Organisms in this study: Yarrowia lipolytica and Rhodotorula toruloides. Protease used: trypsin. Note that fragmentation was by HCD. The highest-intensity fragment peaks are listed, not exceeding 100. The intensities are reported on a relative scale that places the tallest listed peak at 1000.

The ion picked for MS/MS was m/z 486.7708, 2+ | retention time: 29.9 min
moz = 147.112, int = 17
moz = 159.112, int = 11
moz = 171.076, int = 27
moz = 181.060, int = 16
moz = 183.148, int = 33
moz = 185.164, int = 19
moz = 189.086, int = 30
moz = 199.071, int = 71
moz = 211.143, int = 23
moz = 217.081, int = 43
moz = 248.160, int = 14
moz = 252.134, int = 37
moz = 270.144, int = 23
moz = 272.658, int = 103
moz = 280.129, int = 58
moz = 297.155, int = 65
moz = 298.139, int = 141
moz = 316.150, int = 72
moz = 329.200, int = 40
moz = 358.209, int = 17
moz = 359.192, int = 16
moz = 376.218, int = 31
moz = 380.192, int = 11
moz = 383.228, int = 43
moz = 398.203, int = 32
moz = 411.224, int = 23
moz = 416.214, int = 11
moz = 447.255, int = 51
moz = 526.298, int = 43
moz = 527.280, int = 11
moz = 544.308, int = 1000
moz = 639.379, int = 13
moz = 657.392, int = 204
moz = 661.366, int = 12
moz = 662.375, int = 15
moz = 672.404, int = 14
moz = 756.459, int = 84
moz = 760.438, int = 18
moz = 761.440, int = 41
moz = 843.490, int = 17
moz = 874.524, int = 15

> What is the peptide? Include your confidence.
{"ESVLPAQTK": "99%"}

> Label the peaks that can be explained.
147.112 = y1; 183.148 = internal LP-CO; 189.086 = a2; 199.071 = b2-H2O; 211.143 = internal LP; 217.081 = b2; 248.160 = y2; 272.658 = y5++; 297.155 = internal PAQ; 298.139 = b3-H2O; 316.150 = b3; 329.200 = y6++; 358.209 = y3-H2O; 359.192 = y3-NH3; 376.218 = y3; 398.203 = internal PAQT; 411.224 = b4-H2O; 447.255 = y4; 527.280 = y5-NH3; 544.308 = y5; 639.379 = y6-H2O; 657.392 = y6; 756.459 = y7; 843.490 = y8

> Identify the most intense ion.
mz=544.308; ion=y5; description=the last 5 residues (PAQTK), charge 1+

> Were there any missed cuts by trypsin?
None were missed.

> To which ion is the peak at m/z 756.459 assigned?
m/z 756.459 is identified as y7, representing the last 7 residues (VLPAQTK), charge 1+.

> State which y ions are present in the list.
y1, y2, y3, y4, y5, y6, y7 and y8.